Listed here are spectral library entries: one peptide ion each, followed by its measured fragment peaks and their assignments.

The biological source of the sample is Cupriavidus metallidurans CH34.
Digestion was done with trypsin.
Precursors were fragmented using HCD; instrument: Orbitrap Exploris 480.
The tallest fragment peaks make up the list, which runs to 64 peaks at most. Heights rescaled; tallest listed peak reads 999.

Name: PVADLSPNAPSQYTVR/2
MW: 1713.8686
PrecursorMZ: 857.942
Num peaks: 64
159.091 225
159.113 72
169.133 558 a_2
175.119 95 y_1
195.088 47
197.104 51
197.128 353 b_2
209.140 120
225.098 63
237.134 96
239.114 117
245.128 71
268.166 176 b_3
333.191 57
349.163 40
375.234 57 y_3
376.163 49
377.156 227
383.190 426 b_4
387.188 40 ADLS internal
390.214 68
392.195 43
395.167 219
396.166 41
405.225 43
423.234 44
461.249 110 y_8^2+
468.281 110 a_5
470.223 61
496.275 45 b_5
506.240 69
538.302 45 y_4
545.246 56
563.262 69
565.303 53 b_6-18
583.307 93 b_6
620.281 154
644.317 84
651.795 42
662.330 123
680.338 51
683.315 50
726.325 45
744.350 42
805.417 67
812.365 64
823.359 76
840.381 85
850.438 275 y_7
853.647 41
918.107 58
920.443 93
921.472 130 y_8
1035.519 83 y_9
1067.512 116
1068.532 56
1115.544 70 y_10-17
1132.574 999 y_10
1138.556 80
1219.598 468 y_11
1332.692 212 y_12
1333.677 88
1447.714 124 y_13
1518.748 185 y_14
Reliability: firm

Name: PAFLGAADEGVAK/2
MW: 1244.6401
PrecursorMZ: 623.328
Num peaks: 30
130.086 65 y_1-17
136.076 55
141.102 511 a_2
147.113 77 y_1
168.038 39
169.097 999 b_2
191.118 53
218.149 105 y_2
233.166 105
315.129 49 GAAD internal
316.166 509 b_3
318.182 62 FLG internal
329.727 49
365.804 39
374.240 151 y_4
401.259 58
446.817 40
503.282 140 y_5
504.292 45
535.641 41
600.268 51
689.346 102 y_7
785.938 52
817.404 538 y_9
930.229 44
930.481 198 y_10
1077.550 114 y_11
1078.558 120 y_11 isotope
1148.585 151 y_12
1149.604 59
Reliability: firm

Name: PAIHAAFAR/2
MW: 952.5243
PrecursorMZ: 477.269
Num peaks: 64
110.061 27
110.071 713 Imm-H
112.087 38 Imm-R-17
115.087 29
116.071 19
120.081 63 Imm-F
122.081 60
129.102 120
130.086 42
136.062 54
136.076 102
141.102 394 a_2
141.115 32
147.113 45
152.057 45
157.134 49
158.093 44 y_1-17
166.062 77
169.078 32
169.097 999 b_2
175.119 235 y_1
181.109 58 HA-28 internal
186.124 27
190.098 23
204.135 25
209.103 159 HA internal
214.118 58
223.155 69 IH-28 internal
226.155 20
229.130 64 y_2-17
234.124 31
244.165 93
246.157 26 y_2
251.150 127 IH internal
280.140 46 HAA internal
282.180 74 b_3
290.150 32 AAF internal
301.129 30
322.186 94 AIH internal
327.778 21
336.682 701 y_6^2+
350.181 62
376.197 44 y_3-17
391.246 51 a_4
393.224 142 y_3
411.224 34
419.241 44 b_4
427.209 34 HAAF internal
428.743 71 y_8^2+
447.230 19 y_4-17
464.261 343 y_4
466.243 52
468.265 21 parent-18^2+
490.276 30 b_5
498.243 41
535.298 916 y_5
561.315 26 b_6
611.335 19
629.302 200
655.330 52 y_6-17
672.357 787 y_6
742.388 108
785.441 230 y_7
856.479 159 y_8
Reliability: firm

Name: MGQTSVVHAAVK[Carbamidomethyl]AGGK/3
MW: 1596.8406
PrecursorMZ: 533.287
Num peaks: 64
155.081 848
158.092 231
161.075 196 a_2
166.062 169
169.133 281
175.119 943
186.088 251 AGG internal
186.123 233 y_2-18
189.069 202 b_2
197.128 210
199.071 252
204.134 193 y_2
209.102 259
212.102 185
217.083 162
224.139 170
226.118 913
230.077 363
242.150 349 AAV internal
261.154 204 y_3
269.160 263
270.108 255
276.166 415
292.167 329
297.157 262
301.127 251
301.186 544
326.183 380
328.152 178
332.193 292 y_4
354.178 178
370.246 203
380.227 231
381.210 166
398.237 485
448.258 500 y_9^2+
464.932 164
497.796 188 y_10^2+
498.284 216
515.294 307
517.309 253 y_5
545.268 255
588.310 234
641.872 249
646.349 284
659.346 478
678.328 175
687.411 454 y_7
689.363 683
711.408 836
712.422 236
725.402 209 y_15-17^2+
729.382 202
733.906 537 y_15^2+
758.444 644 y_8
768.436 999
775.392 433
839.471 499
848.424 166
895.510 712 y_9
910.505 212
918.473 163
967.527 555
994.575 203 y_10
Reliability: good